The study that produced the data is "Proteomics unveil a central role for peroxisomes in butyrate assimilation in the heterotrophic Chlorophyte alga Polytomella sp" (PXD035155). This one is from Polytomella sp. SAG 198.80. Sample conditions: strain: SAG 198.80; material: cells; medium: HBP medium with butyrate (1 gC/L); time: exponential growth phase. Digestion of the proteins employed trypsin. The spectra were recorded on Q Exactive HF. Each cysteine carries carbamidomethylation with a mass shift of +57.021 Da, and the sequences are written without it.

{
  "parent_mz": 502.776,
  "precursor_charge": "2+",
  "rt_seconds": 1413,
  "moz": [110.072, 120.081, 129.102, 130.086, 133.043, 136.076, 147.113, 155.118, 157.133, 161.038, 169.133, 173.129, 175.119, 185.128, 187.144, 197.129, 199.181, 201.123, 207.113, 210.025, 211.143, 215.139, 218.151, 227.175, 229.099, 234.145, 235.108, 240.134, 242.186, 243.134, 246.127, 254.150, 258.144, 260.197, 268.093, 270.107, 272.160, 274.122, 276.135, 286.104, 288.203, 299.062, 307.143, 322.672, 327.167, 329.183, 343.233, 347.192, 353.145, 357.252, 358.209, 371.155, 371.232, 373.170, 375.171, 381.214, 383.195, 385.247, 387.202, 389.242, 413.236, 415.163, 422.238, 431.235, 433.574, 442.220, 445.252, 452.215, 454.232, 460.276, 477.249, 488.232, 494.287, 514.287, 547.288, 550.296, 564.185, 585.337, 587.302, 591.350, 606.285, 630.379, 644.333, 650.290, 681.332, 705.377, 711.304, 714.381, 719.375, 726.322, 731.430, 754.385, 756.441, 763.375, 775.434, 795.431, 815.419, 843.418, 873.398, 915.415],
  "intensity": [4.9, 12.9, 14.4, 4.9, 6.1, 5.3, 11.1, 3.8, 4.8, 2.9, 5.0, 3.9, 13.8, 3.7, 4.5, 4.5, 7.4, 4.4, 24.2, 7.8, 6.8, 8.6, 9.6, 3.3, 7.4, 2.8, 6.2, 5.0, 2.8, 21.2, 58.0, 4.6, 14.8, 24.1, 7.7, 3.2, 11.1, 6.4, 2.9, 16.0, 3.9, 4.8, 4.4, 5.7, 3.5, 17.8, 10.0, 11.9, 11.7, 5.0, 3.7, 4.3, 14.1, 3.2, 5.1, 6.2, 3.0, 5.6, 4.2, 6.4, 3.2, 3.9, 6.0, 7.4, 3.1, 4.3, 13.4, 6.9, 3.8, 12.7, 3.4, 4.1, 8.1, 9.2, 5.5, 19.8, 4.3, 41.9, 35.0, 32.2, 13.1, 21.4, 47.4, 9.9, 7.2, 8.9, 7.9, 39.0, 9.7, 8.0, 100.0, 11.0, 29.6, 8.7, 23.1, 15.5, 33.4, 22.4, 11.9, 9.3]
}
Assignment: CLTGLIEAK [0.99]
Mods: only the fixed ones; Elemental formula: C43H77N11O14S; Cleavages seen: 6 of 8; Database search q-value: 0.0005; Measured neutral mass: 1003.537 Da; Stretches of unproven order: C1-L2, G4-L5
Fragment annotation:
m/z 129.102: y1-H2O
m/z 130.086: y1-NH3
m/z 133.043: a1
m/z 147.113: y1
m/z 201.123: y2-NH3
m/z 218.151: y2
m/z 246.127: a2
m/z 254.150: internal-LTG-H2O
m/z 272.160: internal-LTG
m/z 274.122: b2
m/z 329.183: y3-H2O
m/z 347.192: y3
m/z 375.171: b3
m/z 385.247: internal-LTGL
m/z 460.276: y4
m/z 630.379: y6
m/z 731.430: y7